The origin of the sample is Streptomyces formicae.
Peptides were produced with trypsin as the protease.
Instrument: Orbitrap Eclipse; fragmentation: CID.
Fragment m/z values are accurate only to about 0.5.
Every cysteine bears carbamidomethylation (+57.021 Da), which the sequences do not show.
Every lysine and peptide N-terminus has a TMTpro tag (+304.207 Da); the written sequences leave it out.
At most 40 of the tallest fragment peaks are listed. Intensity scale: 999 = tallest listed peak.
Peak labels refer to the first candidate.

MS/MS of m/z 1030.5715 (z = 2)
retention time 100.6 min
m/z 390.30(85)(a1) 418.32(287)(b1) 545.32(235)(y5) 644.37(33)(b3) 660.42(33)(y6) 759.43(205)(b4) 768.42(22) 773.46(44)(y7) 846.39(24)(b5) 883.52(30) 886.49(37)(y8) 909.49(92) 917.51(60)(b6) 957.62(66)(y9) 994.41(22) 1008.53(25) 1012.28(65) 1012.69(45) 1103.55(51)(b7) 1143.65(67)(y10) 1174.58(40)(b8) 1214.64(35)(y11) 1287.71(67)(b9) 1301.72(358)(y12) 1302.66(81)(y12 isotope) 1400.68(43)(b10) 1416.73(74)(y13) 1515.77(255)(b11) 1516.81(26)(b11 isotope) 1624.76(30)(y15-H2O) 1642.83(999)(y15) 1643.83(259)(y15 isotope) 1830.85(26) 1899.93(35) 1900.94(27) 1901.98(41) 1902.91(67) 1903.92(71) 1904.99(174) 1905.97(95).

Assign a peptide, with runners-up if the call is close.
LPEDSAWALLDTGIVR (prob. 0.99)

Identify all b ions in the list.
b1, b3, b4, b5, b6, b7, b8, b9, b10 and b11.

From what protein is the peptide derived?
Pigment protein (KY5_8117, A0A291QNQ0), residues 40 to 55.

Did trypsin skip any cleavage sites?
The peptide contains none.